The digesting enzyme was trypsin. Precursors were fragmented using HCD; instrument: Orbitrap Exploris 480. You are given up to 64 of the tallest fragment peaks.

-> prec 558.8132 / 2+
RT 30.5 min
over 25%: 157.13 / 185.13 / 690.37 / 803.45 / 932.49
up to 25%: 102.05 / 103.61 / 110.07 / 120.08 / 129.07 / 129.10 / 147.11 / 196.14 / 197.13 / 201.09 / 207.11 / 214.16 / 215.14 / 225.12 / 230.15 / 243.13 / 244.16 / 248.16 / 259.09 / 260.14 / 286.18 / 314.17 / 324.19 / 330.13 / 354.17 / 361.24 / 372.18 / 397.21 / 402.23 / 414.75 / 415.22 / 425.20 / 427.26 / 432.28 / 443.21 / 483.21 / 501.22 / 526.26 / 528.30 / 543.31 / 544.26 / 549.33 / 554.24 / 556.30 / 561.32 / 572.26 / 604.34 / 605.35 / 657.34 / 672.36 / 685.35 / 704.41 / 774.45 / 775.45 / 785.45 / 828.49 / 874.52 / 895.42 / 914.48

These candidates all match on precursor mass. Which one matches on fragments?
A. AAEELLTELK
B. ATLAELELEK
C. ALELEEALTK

Answer: C
b and y ions that find a matching peak: 1 for A, 2 for B and 14 for C.

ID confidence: very strong, 99%
Ion assignments:
ion	m/z
y1	147.11
y2	248.16
y3	361.24
y4	432.28
y5	561.32
y6	690.37
y7	803.45
y7^2	402.23
y8	932.49
b2	185.13
b3	314.17
b4	427.26
b5	556.30
b6	685.35
y1-18	129.10
y2-18	230.15
y5-18	543.31
y6-18	672.36
y7-18	785.45
y8-18	914.48
a2	157.13
a3	286.18
a6	657.34
int. LT-18	197.13
int. EA	201.09
int. LT	215.14
int. LE-18	225.12
int. LE	243.13
int. EE	259.09
int. EEA	330.13
int. ELE-18	354.17
int. ELE	372.18
int. EALT	415.22
int. LEEA	443.21
int. ELEE	501.22
immonium E	102.05